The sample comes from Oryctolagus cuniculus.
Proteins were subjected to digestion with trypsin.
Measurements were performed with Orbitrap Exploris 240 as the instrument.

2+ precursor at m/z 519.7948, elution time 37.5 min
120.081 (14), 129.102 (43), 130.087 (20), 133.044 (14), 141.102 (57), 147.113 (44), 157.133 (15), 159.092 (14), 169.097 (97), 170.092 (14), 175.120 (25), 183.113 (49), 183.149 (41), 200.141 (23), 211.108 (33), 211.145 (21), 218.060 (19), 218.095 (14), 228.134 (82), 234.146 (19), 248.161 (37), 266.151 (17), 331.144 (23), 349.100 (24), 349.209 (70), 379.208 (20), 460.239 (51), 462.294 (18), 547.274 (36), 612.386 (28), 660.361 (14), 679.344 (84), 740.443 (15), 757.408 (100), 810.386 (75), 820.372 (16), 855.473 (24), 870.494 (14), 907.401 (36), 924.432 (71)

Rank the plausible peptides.
APLPLSPESK (prob. 99%)

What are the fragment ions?
129.102  y1-H2O
130.087  y1-NH3
141.102  a2
147.113  y1
169.097  b2
234.146  y2
379.208  y7++
460.239  y4
547.274  y5
660.361  y6
757.408  y7
870.494  y8
Apparently also in the isolation window: INMC(cam)GLTTK/2 at m/z 519.26, with b2 228.134, y2 248.161, y3 349.209, y4 462.294, y6 679.344, y7 810.386, y8 924.432